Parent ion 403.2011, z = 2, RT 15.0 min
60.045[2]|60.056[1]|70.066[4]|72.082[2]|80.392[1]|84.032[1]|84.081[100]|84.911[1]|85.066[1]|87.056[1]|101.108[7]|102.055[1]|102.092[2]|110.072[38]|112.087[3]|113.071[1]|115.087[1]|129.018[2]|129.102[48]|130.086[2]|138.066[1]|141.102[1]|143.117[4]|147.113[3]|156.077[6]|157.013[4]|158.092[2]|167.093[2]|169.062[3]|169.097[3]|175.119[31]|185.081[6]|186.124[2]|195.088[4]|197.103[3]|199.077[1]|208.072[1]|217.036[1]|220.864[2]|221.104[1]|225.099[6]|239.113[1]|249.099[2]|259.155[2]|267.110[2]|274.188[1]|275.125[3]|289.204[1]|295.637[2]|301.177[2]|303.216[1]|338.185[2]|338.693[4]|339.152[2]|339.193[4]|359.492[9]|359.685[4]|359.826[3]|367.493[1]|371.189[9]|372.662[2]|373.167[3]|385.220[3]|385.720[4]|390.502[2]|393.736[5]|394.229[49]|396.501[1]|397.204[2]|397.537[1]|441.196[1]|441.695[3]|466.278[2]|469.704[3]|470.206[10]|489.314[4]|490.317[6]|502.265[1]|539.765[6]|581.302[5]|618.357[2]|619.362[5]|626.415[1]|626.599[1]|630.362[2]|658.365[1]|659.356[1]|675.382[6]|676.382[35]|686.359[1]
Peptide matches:
1) SHGYSVR | 80%
2) something else | 20%
What each peak is: 60.045 -> a1+, 72.082 -> Imm-V, 110.072 -> Imm-H, 112.087 -> Imm-R-NH3, 158.092 -> y1-NH3+, 175.119 -> y1+, 197.103 -> a2+, 225.099 -> b2+, 274.188 -> y2+, 359.685 -> y6++, 581.302 -> y5+

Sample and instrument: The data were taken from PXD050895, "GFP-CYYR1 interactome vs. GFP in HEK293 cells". Sampled organism(s): Homo sapiens. Recorded for this sample: strain: HEK293; material: cell lysate; extract: GFP-Trap affinity pull-down. The protein sample was treated with trypsin for digestion. The measurements used Q Exactive HF-X as the mass spectrometer and HCD for fragmentation.